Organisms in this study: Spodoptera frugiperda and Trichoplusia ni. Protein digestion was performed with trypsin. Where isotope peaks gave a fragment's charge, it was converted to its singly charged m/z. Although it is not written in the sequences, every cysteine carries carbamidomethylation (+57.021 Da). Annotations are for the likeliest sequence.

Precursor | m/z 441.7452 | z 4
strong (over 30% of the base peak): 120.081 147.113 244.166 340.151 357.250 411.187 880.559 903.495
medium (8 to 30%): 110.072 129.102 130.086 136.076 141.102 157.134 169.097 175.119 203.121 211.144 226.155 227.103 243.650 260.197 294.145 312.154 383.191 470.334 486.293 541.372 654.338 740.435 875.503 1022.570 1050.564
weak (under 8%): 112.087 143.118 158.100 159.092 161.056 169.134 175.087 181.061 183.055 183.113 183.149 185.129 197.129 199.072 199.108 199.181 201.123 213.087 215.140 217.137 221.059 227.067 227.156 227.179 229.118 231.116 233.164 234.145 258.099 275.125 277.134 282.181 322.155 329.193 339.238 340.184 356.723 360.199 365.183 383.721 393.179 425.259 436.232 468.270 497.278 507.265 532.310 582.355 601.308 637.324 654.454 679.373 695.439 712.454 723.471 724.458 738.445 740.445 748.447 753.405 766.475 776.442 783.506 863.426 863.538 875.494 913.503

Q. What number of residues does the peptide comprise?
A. 14 residues in total.

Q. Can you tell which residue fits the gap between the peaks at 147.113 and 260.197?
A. Subtraction gives 113.084, which matches the residue mass of leucine or isoleucine (L/I) (113.084).

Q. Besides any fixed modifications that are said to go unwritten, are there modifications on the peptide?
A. No.

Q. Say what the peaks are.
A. imm F 120.081; b7 903.495; y1 147.113; y1-H2O 129.102; y4 486.293; b8 1050.564; imm H 110.072; imm Y 136.076; b6 740.435; y2 260.197; y1-NH3 130.086; a7 875.503; a8 1022.570; y4(2+) 243.650; b2 275.125; int. PEI 340.184; imm R-NH3 112.087

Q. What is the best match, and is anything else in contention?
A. HHLRPVYFLDPEIK - highly likely, 90% / HHLRPVYFIDPEIK - less likely, 10%
Mass alone cannot separate the I and L versions.

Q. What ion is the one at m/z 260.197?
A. The identity of the m/z 260.197 peak is y2: the last 2 residues (IK), charge 1+.